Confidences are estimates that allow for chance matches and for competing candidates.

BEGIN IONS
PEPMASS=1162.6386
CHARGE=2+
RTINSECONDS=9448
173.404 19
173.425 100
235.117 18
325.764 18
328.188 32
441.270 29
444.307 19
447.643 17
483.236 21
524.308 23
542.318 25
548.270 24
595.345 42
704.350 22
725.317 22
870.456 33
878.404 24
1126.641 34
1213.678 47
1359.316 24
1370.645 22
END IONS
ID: [+27.9949]-SVLLTAQELQSPVILGVSEGAGK
Confidence in the match: very low, 35%
Lower-ranked matches: none found
Fragment matches: 1213.678 y13, 595.345 b6-H2O, 1126.641 y12, 870.456 b8, 328.188 b3, 441.270 b4, 542.318 b5, 548.270 y6, 524.308 b5-H2O, 704.350 y8

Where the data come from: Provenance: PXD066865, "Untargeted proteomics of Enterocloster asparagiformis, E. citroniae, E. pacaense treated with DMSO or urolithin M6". The sample: material: cell lysate; treatment: vehicle (DMSO); time: 4 h. enzyme=trypsin. Acquisition instrument: Orbitrap Fusion.